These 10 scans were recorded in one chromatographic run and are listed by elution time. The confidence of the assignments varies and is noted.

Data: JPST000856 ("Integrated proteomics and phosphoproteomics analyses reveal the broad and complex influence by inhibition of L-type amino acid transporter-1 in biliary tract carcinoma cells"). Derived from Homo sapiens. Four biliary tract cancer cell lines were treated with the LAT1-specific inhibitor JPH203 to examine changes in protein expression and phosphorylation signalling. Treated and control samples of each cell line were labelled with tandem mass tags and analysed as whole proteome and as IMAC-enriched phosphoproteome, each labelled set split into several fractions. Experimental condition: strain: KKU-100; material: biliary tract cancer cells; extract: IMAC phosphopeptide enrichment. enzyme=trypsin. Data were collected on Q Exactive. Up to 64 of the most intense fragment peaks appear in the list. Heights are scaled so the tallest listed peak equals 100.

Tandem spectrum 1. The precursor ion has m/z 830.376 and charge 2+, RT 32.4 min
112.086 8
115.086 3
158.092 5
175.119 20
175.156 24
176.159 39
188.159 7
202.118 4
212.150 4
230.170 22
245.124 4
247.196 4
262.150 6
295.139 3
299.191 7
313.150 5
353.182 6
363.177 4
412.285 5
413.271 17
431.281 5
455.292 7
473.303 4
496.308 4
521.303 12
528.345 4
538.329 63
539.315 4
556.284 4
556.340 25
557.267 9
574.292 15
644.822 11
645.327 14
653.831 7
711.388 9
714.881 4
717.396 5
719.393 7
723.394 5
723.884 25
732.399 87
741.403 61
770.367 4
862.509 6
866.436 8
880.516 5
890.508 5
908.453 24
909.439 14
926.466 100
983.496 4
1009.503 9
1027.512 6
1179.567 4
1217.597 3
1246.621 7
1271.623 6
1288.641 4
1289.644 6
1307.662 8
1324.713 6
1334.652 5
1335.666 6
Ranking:
- (tmt)-S(ph)RT(ph)PPSAPSQSR [likely, 75%]
- (tmt)-S(ph)RTPPS(ph)APSQSR [unlikely, 20%]
Too few site-determining ions to place the modification firmly.
Species: Homo sapiens
Precursor neutral mass: 1658.737 Da
Peak annotations for the first candidate: 926.466 [y9]; 908.453 [y9-H2O]; 230.170 [whole tag]; 175.119 [y1]; 574.292 [y5]; 909.439 [y9-NH3]; 645.327 [y6]; 1009.503 [y10-H3PO4]; 557.267 [y5-NH3]; 112.086 [R-NH3 immonium]; 455.292 [b2-H3PO4]; 353.182 [int. PPSA]; 262.150 [y2]; 158.092 [y1-NH3]; 313.150 [int. PSQ]; 556.284 [y5-H2O]; 245.124 [y2-NH3]; 295.139 [int. PSQ-H2O]

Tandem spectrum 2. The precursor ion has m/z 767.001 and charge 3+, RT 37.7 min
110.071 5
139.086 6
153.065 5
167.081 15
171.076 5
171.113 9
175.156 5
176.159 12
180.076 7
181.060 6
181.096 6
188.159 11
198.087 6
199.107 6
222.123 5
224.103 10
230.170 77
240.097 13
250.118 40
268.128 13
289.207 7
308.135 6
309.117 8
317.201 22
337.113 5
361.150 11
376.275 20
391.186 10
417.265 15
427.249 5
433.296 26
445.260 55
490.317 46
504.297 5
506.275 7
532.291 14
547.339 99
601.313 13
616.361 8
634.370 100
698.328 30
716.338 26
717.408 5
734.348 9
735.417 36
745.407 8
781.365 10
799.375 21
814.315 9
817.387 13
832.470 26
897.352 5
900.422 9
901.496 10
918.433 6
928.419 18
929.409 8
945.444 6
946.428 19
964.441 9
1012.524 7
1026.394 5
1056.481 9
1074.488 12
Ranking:
- (tmt)-SQSS(ph)DTEQQS(ph)PTSGGGK(tmt) [probable, 90%]
- (tmt)-SQSSDT(ph)EQQS(ph)PTSGGGK(tmt) [unlikely, 10%]
Too few site-determining ions to place the modification firmly.
Species: Homo sapiens
Precursor neutral mass: 2297.981 Da
Peak annotations for the first candidate: 634.370 [y5]; 547.339 [y4]; 230.170 [whole tag]; 445.260 [b2]; 490.317 [y3]; 735.417 [y6]; 716.338 [b5-H3PO4]; 433.296 [y2]; 832.470 [y7]; 317.201 [b1]; 376.275 [y1]; 946.428 [b7-H3PO4]; 417.265 [a2]; 532.291 [b3]; 817.387 [b6-H3PO4]; 601.313 [b4-H3PO4]; 1074.488 [b8-H3PO4]; 901.496 [y8-H3PO4]; 171.113 [int. PT-CO]; 814.315 [b5]; 616.361 [y5-H2O]; 289.207 [a1]; 181.096 [int. PT-H2O]; 199.107 [int. PT]; 897.352 [b6-H2O]; 717.408 [y6-H2O]; 1026.394 [b7-H2O]; 427.249 [b2-H2O]; 504.297 [a3]

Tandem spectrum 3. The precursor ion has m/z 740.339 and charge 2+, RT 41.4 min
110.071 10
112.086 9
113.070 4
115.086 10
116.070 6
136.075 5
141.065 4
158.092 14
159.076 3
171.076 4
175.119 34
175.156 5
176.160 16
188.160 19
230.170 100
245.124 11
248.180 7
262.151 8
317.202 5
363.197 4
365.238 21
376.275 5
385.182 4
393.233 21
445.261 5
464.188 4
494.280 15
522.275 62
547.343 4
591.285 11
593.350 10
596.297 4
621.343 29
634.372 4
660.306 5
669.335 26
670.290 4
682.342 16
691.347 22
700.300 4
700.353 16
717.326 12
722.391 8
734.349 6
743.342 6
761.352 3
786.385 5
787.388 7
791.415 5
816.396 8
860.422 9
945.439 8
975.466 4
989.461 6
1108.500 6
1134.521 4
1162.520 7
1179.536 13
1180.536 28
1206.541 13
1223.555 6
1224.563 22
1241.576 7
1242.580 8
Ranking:
- (tmt)-YEVTS(ph)GGGGTSR [confident, 99%]
Species: Homo sapiens
Precursor neutral mass: 1478.663 Da
Peak annotations: 230.170 [whole tag]; 522.275 [b2]; 175.119 [y1]; 621.343 [b3]; 691.347 [p-H3PO4^2]; 365.238 [a1]; 393.233 [b1]; 494.280 [a2]; 158.092 [y1-NH3]; 245.124 [y2-NH3]; 591.285 [y7]; 593.350 [a3]; 860.422 [y10-H3PO4]; 112.086 [R-NH3 immonium]; 722.391 [b4]; 262.151 [y2]; 989.461 [y11-H3PO4]; 660.306 [y8-H3PO4]; 136.075 [Y immonium]; 791.415 [b5-H3PO4]; 363.197 [y3]; 761.352 [y9-H3PO4]

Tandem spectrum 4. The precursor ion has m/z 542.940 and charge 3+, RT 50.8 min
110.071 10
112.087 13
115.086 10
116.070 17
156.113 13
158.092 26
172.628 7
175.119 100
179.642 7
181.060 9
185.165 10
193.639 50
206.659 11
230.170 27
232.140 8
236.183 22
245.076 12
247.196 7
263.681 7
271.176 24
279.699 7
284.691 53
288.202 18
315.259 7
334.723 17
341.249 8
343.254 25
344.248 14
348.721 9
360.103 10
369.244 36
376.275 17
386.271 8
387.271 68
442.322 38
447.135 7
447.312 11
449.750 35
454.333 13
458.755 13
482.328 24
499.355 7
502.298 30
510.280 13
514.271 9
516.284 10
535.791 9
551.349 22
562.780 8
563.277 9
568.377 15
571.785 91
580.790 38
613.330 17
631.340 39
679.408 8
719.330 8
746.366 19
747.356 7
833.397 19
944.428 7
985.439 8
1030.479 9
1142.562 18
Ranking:
- (tmt)-RLS(ph)QSDEDVIR [confident, 99%]
Species: Homo sapiens
Precursor neutral mass: 1625.798 Da
Peak annotations: 175.119 [y1]; 571.785 [b8-H3PO4^2]; 387.271 [y3]; 284.691 [b3-H3PO4^2]; 193.639 [b1^2]; 631.340 [y5]; 449.750 [b6-H3PO4^2]; 502.298 [y4]; 230.170 [whole tag]; 158.092 [y1-NH3]; 482.328 [b2-NH3]; 271.176 [y2-NH3]; 746.366 [y6]; 833.397 [y7]; 288.202 [y2]; 1142.562 [b8-H3PO4]; 613.330 [y5-H2O]; 568.377 [b3-H3PO4]; 112.087 [R-NH3 immonium]; 510.280 [p-H3PO4^3]; 245.076 [int. DE]; 360.103 [int. DED]; 348.721 [b4-H3PO4^2]; 514.271 [b7-H3PO4^2]; 1030.479 [y9-H3PO4]; 386.271 [b1]; 499.355 [b2]; 447.135 [int. SDED]; 944.428 [y8-NH3]

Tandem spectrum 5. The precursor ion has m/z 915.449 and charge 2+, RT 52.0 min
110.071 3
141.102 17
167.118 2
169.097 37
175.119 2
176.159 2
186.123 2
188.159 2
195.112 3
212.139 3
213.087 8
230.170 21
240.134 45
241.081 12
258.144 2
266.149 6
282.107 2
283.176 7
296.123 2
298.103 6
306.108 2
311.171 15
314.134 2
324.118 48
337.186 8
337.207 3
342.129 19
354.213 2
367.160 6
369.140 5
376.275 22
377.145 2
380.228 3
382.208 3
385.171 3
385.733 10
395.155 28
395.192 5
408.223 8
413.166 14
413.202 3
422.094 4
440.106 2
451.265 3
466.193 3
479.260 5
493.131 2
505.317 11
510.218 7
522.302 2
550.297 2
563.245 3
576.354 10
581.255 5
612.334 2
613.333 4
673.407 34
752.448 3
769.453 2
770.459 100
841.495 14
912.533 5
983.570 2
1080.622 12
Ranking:
- (ac)-S(ph)ETAPAAPAAAPPAEK(tmt) [probable, 85%]
- (ac)-SET(ph)APAAPAAAPPAEK(tmt) [unlikely, 10%]
Too few site-determining ions to place the modification firmly.
Species: Homo sapiens
Precursor neutral mass: 1828.883 Da
Peak annotations for the first candidate: 770.459 [y5]; 240.134 [int. APA]; 169.097 [int. AP]; 673.407 [y4]; 376.275 [y1]; 230.170 [whole tag]; 342.129 [b3-H3PO4]; 141.102 [int. AP-CO]; 311.171 [int. APAA]; 841.495 [y6]; 413.166 [b4-H3PO4]; 241.081 [b2-H3PO4]; 1080.622 [y9]; 505.317 [y2]; 576.354 [y3]; 337.186 [int. PAAP]; 408.223 [int. PAAPA]; 510.218 [b5-H3PO4]; 266.149 [int. APP]; 395.192 [int. PPAE]; 479.260 [int. PAAPAA]; 581.255 [b6-H3PO4]; 912.533 [y7]; 422.094 [b3-H2O]; 195.112 [int. PP]; 752.448 [y5-H2O]; 493.131 [b4-H2O]; 983.570 [y8]; 167.118 [int. PP-CO]; 440.106 [b3]

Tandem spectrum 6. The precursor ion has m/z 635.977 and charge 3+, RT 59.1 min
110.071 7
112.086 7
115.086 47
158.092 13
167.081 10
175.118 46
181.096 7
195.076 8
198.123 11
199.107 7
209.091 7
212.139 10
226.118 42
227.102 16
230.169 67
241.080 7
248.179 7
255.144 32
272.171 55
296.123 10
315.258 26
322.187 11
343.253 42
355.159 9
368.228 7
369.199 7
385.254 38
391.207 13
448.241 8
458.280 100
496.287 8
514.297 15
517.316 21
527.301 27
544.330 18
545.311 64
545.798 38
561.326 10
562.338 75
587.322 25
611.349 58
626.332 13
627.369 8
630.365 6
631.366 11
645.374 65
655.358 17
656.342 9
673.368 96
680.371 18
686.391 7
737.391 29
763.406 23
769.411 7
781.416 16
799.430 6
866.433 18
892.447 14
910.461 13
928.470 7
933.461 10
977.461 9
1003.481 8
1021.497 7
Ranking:
- (tmt)-LDSQPQETS(ph)PELPR [probable, 95%]
Species: Homo sapiens
Precursor neutral mass: 1904.909 Da
Peak annotations: 458.280 [b2]; 673.368 [b4]; 230.169 [whole tag]; 645.374 [a4]; 545.311 [b3]; 611.349 [y5]; 272.171 [y2]; 175.118 [y1]; 343.253 [b1]; 226.118 [int. QP]; 385.254 [y3]; 255.144 [y2-NH3]; 527.301 [b3-H2O]; 315.258 [a1]; 517.316 [a3]; 680.371 [y6-H3PO4]; 655.358 [b4-H2O]; 227.102 [int. PE]; 781.416 [y7-H3PO4]; 514.297 [y4]; 158.092 [y1-NH3]; 910.461 [y8-H3PO4]; 198.123 [int. QP-CO]; 355.159 [int. PQE]; 656.342 [b4-NH3]; 496.287 [y4-H2O]; 368.228 [y3-NH3]; 209.091 [int. PE-H2O]; 199.107 [int. PE-CO]; 112.086 [R-NH3 immonium]

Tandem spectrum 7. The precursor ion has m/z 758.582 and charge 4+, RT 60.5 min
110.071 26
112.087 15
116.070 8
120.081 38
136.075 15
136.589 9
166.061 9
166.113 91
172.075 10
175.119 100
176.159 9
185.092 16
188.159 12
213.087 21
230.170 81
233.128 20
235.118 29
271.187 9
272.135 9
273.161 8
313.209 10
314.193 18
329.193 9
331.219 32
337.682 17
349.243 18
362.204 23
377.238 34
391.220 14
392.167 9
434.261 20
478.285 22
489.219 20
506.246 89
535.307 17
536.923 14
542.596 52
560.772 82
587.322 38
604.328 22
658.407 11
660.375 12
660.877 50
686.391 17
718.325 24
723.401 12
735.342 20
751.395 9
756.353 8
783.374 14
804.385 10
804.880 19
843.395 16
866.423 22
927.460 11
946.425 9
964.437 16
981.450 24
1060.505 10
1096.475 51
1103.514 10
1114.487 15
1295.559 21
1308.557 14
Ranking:
- (tmt)-FTGS(ph)FDDDPDPHRDPYGEEVDRR [confident, 99%]
Species: Homo sapiens
Precursor neutral mass: 3030.299 Da
Peak annotations: 175.119 [y1]; 166.113 [y2^2]; 506.246 [int. DPHR]; 560.772 [y9^2]; 230.170 [whole tag]; 542.596 [y13^3]; 1096.475 [b8-H3PO4]; 120.081 [F immonium]; 377.238 [b1]; 331.219 [y2]; 235.118 [int. PH]; 110.071 [H immonium]; 718.325 [int. PDPHRD]; 981.450 [b7-H3PO4]; 866.423 [b6-H3PO4]; 478.285 [b2]; 604.328 [b4-H3PO4]; 213.087 [int. DP]; 804.880 [y13-NH3^2]; 314.193 [y2-NH3]; 349.243 [a1]; 337.682 [y5^2]; 535.307 [b3]; 843.395 [y7-NH3]; 185.092 [int. DP-CO]; 136.075 [Y immonium]; 112.087 [R-NH3 immonium]; 1308.557 [b10-H3PO4]; 391.220 [int. PHR]; 1103.514 [y9-NH3]; 804.385 [y13-H2O^2]; 313.209 [y2-H2O]; 751.395 [b5-H3PO4]; 272.135 [int. RD]; 273.161 [y4^2]; 756.353 [y12-NH3^2]

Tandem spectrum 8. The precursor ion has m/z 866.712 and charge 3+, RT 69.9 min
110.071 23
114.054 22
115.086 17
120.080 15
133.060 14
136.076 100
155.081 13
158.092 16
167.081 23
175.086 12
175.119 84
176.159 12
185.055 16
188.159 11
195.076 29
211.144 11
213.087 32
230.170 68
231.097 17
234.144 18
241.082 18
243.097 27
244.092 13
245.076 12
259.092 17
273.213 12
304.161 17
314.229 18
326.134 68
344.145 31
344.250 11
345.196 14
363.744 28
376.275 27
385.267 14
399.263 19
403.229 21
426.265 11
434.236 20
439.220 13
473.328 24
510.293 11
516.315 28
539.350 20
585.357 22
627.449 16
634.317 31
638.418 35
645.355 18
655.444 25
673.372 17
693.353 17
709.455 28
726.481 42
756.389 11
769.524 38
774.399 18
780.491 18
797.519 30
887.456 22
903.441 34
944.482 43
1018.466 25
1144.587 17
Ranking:
- (tmt)-RGLVAAYS(ph)GDS(ph)DNEEELVER [likely, 65%]
- (tmt)-RGLVAAY(ph)SGDS(ph)DNEEELVER [unlikely, 25%]
- (tmt)-RGLVAAY(ph)S(ph)GDSDNEEELVER [unlikely, 5%]
Too few site-determining ions to place the modification firmly.
Species: Homo sapiens
Precursor neutral mass: 2597.114 Da
Peak annotations for the first candidate: 136.076 [Y immonium]; 175.119 [y1]; 230.170 [whole tag]; 726.481 [b5]; 769.524 [a6]; 638.418 [b4-NH3]; 903.441 [y7]; 797.519 [b6]; 516.315 [y4]; 363.744 [b5^2]; 709.455 [b5-NH3]; 655.444 [b4]; 403.229 [y3]; 539.350 [b3-NH3]; 399.263 [b6^2]; 774.399 [y6]; 780.491 [b6-NH3]; 645.355 [y5]; 304.161 [y2]; 627.449 [a4]; 158.092 [y1-NH3]; 426.265 [b2-NH3]; 756.389 [y6-H2O]

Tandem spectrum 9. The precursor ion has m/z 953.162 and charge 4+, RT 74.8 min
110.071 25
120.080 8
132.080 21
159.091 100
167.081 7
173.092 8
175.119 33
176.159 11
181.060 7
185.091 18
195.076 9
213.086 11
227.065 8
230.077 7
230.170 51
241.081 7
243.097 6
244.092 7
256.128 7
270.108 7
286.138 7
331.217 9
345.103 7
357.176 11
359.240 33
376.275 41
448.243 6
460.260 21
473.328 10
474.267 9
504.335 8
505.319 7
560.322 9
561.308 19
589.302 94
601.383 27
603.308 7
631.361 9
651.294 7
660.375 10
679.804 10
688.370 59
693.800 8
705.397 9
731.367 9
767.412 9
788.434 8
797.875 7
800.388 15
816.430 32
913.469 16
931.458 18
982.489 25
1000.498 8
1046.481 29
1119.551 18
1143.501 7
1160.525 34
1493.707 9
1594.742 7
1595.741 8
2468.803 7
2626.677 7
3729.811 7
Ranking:
- (tmt)-TEEVQDDNWGETTTAITGTS(ph)EHSIS(ph)QEDIAR [unlikely, 35%]
- (tmt)-TEEVQDDNWGETTTAIT(ph)GTSEHSIS(ph)QEDIAR [unlikely, 15%]
- (tmt)-TEEVQDDNWGETTTAITGT(ph)SEHSIS(ph)QEDIAR [unlikely, 15%]
- (tmt)-TEEVQDDNWGETTT(ph)AITGTSEHSIS(ph)QEDIAR [unlikely, 10%]
Too few site-determining ions to place the modification firmly.
Precursor neutral mass: 3808.619 Da
Peak annotations for the first candidate: 159.091 [W immonium]; 589.302 [b3]; 688.370 [b4]; 230.170 [whole tag]; 1160.525 [b8]; 175.119 [y1]; 359.240 [y3]; 816.430 [b5]; 1046.481 [b7]; 110.071 [H immonium]; 460.260 [b2]; 561.308 [a3]; 931.458 [b6]; 913.469 [y8-H3PO4]; 800.388 [y7-H3PO4]; 357.176 [int. EVQ]; 660.375 [a4]; 474.267 [y4]; 731.367 [y6]; 331.217 [b1]; 788.434 [a5]; 1000.498 [y9-H3PO4]; 173.092 [int. TA]; 1143.501 [b8-NH3]; 244.092 [int. QD]; 603.308 [y5]; 345.103 [int. DDN]; 230.077 [int. DN]

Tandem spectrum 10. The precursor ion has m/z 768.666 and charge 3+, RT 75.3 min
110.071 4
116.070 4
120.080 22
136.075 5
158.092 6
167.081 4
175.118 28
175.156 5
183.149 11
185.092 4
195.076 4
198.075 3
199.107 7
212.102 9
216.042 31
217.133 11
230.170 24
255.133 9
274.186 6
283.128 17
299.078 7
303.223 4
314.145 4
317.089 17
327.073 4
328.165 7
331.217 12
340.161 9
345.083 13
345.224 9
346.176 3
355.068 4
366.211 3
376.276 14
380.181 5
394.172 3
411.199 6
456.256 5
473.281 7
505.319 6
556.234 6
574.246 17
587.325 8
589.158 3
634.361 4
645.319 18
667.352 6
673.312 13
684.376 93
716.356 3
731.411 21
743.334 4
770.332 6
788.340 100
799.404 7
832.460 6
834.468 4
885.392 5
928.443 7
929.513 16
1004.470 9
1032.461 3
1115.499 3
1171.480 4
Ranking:
- (tmt)-TY(ph)VDPFTY(ph)EDPNQAVR [likely, 80%]
- (tmt)-TY(ph)VDPFT(ph)YEDPNQAVR [unlikely, 20%]
Too few site-determining ions to place the modification firmly.
Species: Homo sapiens
Precursor neutral mass: 2302.976 Da
Peak annotations for the first candidate: 788.340 [b4]; 684.376 [y6]; 216.042 [Y(ph) immonium]; 175.118 [y1]; 230.170 [whole tag]; 120.080 [F immonium]; 645.319 [a3]; 574.246 [b2]; 317.089 [int. TY(ph)-CO]; 673.312 [b3]; 345.083 [int. TY(ph)]; 331.217 [b1]; 340.161 [int. PNQ]; 345.224 [y3]; 212.102 [int. PN]; 1004.470 [a6]; 587.325 [y5]; 473.281 [y4]; 328.165 [int. PFT-H2O]; 799.404 [y7]; 928.443 [y8]; 556.234 [b2-H2O]; 158.092 [y1-NH3]; 667.352 [y6-NH3]; 411.199 [int. PNQA]; 274.186 [y2]; 770.332 [b4-H2O]; 136.075 [Y immonium]; 456.256 [y4-NH3]; 885.392 [b5]; 314.145 [int. NQA]; 327.073 [int. TY(ph)-H2O]; 303.223 [a1]; 1171.480 [y9]; 346.176 [int. PFT]; 1115.499 [b7-H2O]; 1032.461 [b6]